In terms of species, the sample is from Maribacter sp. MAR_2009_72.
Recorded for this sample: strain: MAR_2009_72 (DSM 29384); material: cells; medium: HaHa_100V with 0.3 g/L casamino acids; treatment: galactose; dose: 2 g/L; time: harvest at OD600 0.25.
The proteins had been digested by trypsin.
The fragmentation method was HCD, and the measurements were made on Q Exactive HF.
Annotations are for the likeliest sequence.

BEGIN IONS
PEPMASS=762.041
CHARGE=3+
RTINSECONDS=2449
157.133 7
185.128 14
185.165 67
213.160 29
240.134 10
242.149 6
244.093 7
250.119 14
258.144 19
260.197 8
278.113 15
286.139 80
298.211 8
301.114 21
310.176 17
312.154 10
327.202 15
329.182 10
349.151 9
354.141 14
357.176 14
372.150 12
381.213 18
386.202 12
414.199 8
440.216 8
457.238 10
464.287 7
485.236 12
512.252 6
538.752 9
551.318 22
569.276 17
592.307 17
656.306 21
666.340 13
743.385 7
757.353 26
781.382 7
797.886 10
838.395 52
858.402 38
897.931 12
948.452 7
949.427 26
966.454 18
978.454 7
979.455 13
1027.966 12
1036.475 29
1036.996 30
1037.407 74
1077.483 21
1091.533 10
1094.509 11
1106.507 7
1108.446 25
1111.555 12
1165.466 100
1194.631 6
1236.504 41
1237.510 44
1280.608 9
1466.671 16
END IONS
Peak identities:
* 185.165 = a2
* 213.160 = b2
* 260.197 = y2
* 301.114 = QGD internal
* 310.176 = b3-NH3
* 327.202 = b3
* 329.182 = AEK internal
* 349.151 = NYA internal
* 386.202 = AEKG internal
* 464.287 = y4
* 538.752 = y10-H2O++
* 551.318 = y5
* 666.340 = y6
* 781.382 = y7
* 797.886 = y15++
* 838.395 = y8
* 858.402 = b16-H2O++
* 897.931 = y17++
* 948.452 = y9-H2O
* 949.427 = y9-NH3
* 966.454 = y9
* 979.455 = y18++
* 1027.966 = y19-NH3++
* 1036.475 = y19++
* 1077.483 = y10-NH3
* 1091.533 = b10
* 1094.509 = y10
* 1280.608 = y12
* 1466.671 = y14
Candidate: IVNYAEKGESVQQGDDSGFIK 99%
PTMs: none
Share of listed intensity explained: 42%
Precursor neutral mass: 2283.101 Da
Stretches of unproven order: I1-V2, A5-E6, G8-E9, G18-F19, I20-K21